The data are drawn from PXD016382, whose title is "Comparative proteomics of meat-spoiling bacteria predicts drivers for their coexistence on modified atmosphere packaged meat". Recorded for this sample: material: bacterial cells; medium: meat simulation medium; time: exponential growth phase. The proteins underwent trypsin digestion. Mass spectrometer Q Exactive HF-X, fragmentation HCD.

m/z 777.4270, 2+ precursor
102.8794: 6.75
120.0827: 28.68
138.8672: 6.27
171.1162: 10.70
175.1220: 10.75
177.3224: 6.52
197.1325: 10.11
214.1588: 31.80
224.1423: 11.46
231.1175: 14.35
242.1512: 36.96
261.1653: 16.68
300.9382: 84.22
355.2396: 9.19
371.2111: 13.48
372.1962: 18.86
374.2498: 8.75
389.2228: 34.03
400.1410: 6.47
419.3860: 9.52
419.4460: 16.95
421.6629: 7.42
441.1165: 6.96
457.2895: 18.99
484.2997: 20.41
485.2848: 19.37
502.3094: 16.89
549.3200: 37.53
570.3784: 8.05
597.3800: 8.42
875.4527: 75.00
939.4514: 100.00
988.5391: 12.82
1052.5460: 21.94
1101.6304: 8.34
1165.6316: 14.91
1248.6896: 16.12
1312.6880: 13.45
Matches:
#1 QLFLLPELM(ox)FMR 65%
#2 QLFLLPELMFM(ox)R 35%
The fragments leave the site open.
Precursor neutral mass: 1552.839 Da
Assigned peaks (first sequence): imm F = 120.0827; y1 = 175.1220; a2 = 214.1588; b2-18 = 224.1423; b2 = 242.1512; internal LF = 261.1653; b3-18 = 371.2111; b3-17 = 372.1962; internal LFL = 374.2498; b3 = 389.2228; b4-18 = 484.2997; b4-17 = 485.2848; b4 = 502.3094; b5-18 = 597.3800; y7-64 = 875.4527; y7 = 939.4514; y8-64 = 988.5391; y8 = 1052.5460; b9 = 1101.6304; y9 = 1165.6316; b10 = 1248.6896; y10 = 1312.6880